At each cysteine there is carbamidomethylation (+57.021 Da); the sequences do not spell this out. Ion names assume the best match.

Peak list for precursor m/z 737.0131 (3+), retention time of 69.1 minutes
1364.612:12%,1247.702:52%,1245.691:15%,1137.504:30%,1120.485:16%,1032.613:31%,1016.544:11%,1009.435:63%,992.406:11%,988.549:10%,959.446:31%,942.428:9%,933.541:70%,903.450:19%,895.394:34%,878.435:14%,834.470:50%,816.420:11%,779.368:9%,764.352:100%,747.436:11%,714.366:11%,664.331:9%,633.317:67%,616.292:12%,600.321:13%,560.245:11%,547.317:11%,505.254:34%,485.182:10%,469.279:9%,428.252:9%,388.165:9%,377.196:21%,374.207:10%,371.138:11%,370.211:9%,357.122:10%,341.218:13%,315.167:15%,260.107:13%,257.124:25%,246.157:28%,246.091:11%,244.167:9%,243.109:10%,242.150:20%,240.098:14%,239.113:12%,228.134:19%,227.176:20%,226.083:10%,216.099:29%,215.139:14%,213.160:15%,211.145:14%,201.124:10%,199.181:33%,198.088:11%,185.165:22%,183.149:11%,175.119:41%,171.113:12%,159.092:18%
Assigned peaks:
y1 175.119
y2 246.157
y3 377.196
y4 505.254
y5 633.317
y6 764.352
y7 895.394
y8 1009.435
y9 1137.504
y12 1364.612
b2 213.160
b3 341.218
b4 469.279
b5 600.321
b7 714.366
b10 959.446
y5-NH3 616.292
y8-NH3 992.406
y9-NH3 1120.485
b10-NH3 942.428
a2 185.165
internal GL 171.113
internal GGL 228.134
internal LQ 242.150
internal QN 243.109
internal NM 246.091
internal QQ 257.124
internal QM 260.107
internal LQQ 370.211
internal QQM 388.165
Top candidate: VLQQMGGMGGLQNMMQQMAR
Certainty: confident
Elemental formula: C88H153N29O27S5
Theoretical neutral mass: 2208.0094 Da
Intensity explained: 54%
Bond coverage: 16 of 19
Residues the ladder does not order: V1-L2

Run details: Proteins were digested with trypsin. Ion dissociation was performed by HCD.